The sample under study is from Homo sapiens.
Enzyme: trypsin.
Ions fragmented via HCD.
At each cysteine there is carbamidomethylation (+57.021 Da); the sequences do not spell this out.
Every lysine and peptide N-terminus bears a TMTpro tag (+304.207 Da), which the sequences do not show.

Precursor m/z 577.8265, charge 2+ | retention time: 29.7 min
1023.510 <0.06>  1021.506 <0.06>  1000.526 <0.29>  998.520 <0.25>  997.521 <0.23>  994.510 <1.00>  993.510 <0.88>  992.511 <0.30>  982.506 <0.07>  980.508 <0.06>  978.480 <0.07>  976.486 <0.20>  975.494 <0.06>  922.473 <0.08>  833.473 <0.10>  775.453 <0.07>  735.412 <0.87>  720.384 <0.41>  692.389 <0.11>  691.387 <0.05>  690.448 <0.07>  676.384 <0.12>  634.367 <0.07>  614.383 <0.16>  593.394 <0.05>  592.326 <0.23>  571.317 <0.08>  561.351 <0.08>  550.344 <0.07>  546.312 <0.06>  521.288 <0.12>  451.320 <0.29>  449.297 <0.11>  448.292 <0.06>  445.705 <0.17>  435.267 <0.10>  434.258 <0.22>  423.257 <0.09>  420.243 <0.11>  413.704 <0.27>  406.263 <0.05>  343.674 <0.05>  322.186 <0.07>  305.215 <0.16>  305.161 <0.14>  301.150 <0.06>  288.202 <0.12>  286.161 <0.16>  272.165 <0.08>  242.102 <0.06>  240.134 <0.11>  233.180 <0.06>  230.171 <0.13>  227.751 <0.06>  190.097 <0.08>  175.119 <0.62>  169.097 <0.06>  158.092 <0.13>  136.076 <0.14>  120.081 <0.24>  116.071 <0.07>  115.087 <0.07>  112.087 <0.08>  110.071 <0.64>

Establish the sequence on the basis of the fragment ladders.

The precursor ion at m/z 577.8265 carries charge 2+, so its neutral mass is 1153.638 Da.

y ladder, starting at 19.018 for water plus a proton, read from the C-terminus:
y1 175.119: +156.101 = R
y2 322.186: +147.067 = F
y3 435.267: +113.081 = L/I
y5 634.367: +199.100 = tentatively A + Q, order unknown
y6 735.412: +101.045 = T
From: last y ion; to: whole peptide (MH+); difference: 419.23 = D with the terminal +304.21

b fragments, read from the N-terminus, starting with one proton (1.007):
b1 420.243: +419.236 = D with the terminal +304.21
b2 521.288: +101.045 = T
b3 592.326: +71.038 = A
b4 720.384: +128.058 = Q
b5 833.473: +113.089 = L/I
Step from the final b ion to the whole peptide (MH+ - H2O): 303.16 = tentatively F + R, order unknown

With a calculated mass of 1153.642 Da, DTAQIFR is the matched peptide. Note that the steps do not separate L from I.

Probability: 99%
Assignments:
* 175.119 = y1
* 322.186 = y2
* 435.267 = y3
* 634.367 = y5
* 735.412 = y6
* 420.243 = b1
* 521.288 = b2
* 592.326 = b3
* 720.384 = b4
* 833.473 = b5
* 158.092 = y1-NH3
* 305.161 = y2-NH3
* 692.389 = a4
* 301.150 = TAQ internal
* 112.087 = imm. R-NH3
* 120.081 = imm. F
* 305.215 = tag ion